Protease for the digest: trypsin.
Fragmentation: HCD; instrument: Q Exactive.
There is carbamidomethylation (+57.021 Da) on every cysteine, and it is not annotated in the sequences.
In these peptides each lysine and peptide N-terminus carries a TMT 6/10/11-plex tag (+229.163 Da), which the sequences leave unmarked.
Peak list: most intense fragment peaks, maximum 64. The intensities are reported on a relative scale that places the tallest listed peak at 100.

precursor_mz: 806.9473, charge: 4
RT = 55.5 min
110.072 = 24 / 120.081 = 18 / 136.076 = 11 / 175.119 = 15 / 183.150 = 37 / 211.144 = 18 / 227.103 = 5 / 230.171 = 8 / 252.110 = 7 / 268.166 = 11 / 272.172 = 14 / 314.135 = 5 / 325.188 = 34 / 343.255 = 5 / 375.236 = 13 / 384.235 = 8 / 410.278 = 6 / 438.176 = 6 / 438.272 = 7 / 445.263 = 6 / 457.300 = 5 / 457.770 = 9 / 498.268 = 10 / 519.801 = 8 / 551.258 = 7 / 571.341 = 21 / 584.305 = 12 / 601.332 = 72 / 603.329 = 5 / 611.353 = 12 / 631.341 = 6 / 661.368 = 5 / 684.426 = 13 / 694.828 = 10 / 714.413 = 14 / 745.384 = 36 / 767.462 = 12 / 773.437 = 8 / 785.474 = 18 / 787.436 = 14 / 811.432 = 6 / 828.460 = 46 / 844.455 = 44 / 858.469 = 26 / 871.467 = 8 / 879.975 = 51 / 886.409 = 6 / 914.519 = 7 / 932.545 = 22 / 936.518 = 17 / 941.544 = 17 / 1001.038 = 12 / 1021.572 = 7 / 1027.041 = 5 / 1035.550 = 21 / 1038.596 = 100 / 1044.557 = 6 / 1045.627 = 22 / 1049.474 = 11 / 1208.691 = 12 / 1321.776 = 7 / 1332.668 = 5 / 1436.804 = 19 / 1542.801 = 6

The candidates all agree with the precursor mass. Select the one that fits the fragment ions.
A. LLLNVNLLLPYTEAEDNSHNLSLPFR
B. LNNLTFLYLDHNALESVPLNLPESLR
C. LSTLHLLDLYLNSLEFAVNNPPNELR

Candidate B.

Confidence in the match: 99%
Ions assigned: 110.072 immonium H | 120.081 immonium F | 136.076 immonium Y | 175.119 y1 | 183.150 internal PL-CO | 211.144 internal PL | 227.103 internal PE | 230.171 tag ion | 252.110 internal HN | 314.135 internal PES | 325.188 internal PLN | 343.255 b1 | 375.236 y3 | 438.176 internal DHNA | 438.272 internal PLNL | 457.300 b2 | 519.801 y9^2+ | 571.341 b3 | 584.305 y5-NH3 | 601.332 y5 | 684.426 b4 | 714.413 y6 | 767.462 b5-H2O | 785.474 b5 | 787.436 b11^2+ | 811.432 y7-NH3 | 828.460 y7 | 844.455 b12^2+ | 871.467 b13-NH3^2+ | 879.975 b13^2+ | 932.545 b6 | 936.518 b14^2+ | 941.544 y8 | 1001.038 b15^2+ | 1021.572 y9-NH3 | 1035.550 b16-H2O^2+ | 1038.596 y9 | 1044.557 b16^2+ | 1045.627 b7 | 1208.691 b8 | 1321.776 b9 | 1436.804 b10